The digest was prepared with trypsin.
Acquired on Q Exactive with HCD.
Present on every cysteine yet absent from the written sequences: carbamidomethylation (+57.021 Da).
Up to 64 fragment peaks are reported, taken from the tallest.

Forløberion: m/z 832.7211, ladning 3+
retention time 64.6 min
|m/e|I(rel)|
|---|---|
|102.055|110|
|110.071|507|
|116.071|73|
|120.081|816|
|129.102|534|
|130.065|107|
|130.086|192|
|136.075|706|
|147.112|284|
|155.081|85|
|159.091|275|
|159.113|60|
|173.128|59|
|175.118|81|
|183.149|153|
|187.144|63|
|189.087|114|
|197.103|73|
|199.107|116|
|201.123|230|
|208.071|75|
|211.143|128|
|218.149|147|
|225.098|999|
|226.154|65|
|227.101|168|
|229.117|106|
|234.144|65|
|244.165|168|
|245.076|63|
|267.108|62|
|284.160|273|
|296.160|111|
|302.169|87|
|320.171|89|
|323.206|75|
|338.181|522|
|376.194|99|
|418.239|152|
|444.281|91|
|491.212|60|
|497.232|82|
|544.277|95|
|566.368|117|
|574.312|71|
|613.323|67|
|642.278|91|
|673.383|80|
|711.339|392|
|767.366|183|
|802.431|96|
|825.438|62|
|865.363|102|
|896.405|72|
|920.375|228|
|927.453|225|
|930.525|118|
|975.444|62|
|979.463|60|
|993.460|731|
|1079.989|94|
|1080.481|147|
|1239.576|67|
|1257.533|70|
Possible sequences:
- SHLPPGFNEYDFVPESFDRDK (90%)
Modified residues: none | Molecular formula: C114H158N28O36 | Calculated monoisotopic mass: 2495.1394 Da | Precursor mass error: +0.8 ppm | Precursor neutral mass: 2495.141 Da | Cleavage: one end was not made by the enzyme | Order not fixed by the main ion series: S1-H2, P4-E9, Y10-D11, F12-V13, S16-D18, R19-D20
Matched peaks:
102.055,imm E
110.071,imm H
120.081,imm F
129.102,y1-H2O
130.086,y1-NH3
136.075,imm Y
147.112,y1
155.081,internal-PG
183.149,internal-LP-CO
197.103,a2
199.107,internal-PE-CO
211.143,internal-LP
225.098,b2
227.101,internal-PE
320.171,b3-H2O
338.181,b3
418.239,y3
497.232,y8²⁺
767.366,y6
896.405,y7
975.444,y8-H2O
979.463,b9
993.460,y8
1079.989,y18²⁺
1257.533,b11